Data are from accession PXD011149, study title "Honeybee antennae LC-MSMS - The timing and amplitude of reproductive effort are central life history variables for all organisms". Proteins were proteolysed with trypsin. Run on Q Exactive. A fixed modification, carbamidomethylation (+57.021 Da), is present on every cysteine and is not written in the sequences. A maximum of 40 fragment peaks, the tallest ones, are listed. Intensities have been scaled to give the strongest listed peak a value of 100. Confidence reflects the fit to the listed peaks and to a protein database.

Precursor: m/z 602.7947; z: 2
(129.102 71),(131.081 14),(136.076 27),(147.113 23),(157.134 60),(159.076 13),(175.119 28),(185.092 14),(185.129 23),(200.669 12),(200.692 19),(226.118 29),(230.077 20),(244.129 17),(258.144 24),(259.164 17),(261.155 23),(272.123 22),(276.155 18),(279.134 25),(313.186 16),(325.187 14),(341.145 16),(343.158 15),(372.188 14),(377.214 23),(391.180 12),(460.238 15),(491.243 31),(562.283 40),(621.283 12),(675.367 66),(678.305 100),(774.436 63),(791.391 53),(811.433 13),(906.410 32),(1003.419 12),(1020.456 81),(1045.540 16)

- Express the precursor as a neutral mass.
  1203.575 Da, which is the difference m/z − 1.00728 multiplied by 2.

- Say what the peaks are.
  y6: 678.305
y9: 1020.456
a2: 157.134
y7: 791.391
y8: 906.410
y1: 175.119
y3: 377.214
b2: 185.129
y5: 621.283

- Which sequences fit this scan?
  AINDLGEDTTR 99%

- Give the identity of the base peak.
  That's y6 at m/z 678.305, in other words the last 6 residues (GEDTTR), charge 1+.

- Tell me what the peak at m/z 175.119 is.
  The ion observed at m/z 175.119 is y1. It represents the last residue (R), charge 1+.

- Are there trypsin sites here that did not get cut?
  There are none.